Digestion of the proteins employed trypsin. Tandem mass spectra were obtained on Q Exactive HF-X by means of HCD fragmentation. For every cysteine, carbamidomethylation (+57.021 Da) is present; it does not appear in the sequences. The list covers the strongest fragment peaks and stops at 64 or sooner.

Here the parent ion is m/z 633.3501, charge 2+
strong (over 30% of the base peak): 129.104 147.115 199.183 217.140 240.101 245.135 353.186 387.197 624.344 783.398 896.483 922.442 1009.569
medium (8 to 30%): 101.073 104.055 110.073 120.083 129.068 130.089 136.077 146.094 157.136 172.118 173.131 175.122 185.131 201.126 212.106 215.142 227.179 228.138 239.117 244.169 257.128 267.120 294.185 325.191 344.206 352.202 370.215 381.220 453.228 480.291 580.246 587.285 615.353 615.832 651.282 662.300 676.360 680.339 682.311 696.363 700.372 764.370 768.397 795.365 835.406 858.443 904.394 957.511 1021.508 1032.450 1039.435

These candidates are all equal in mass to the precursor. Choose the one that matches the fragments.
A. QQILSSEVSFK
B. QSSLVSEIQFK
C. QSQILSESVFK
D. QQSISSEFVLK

A. b and y ions with a match: 10 for A, 2 for B, 4 for C and 3 for D.

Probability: 0.99
Identified fragments: 101.073 (a(1)), 120.083 (F immonium), 129.104 (y(1)-H2O), 130.089 (y(1)-NH3), 147.115 (y(1)), 173.131 (int LS-CO), 199.183 (int IL-CO), 201.126 (int LS), 227.179 (int IL), 239.117 (b(2)-H2O), 240.101 (b(2)-NH3), 257.128 (b(2)), 294.185 (y(2)), 352.202 (b(3)-H2O), 353.186 (b(3)-NH3), 370.215 (b(3)), 381.220 (y(3)), 480.291 (y(4)), 624.344 (precursor-H2O++), 696.363 (y(6)), 768.397 (b(7)-H2O), 783.398 (y(7)), 896.483 (y(8)), 1009.569 (y(9))
Likely also present: MLVSALAEM(ox)ER, charge 2, m/z 633.32; its peaks: 175.122 (y(1)), 245.135 (b(2)), 344.206 (b(3)), 580.246 (y(4)), 651.282 (y(5)), 764.370 (y(6)), 835.406 (y(7)), 922.442 (y(8)), 1021.508 (y(9))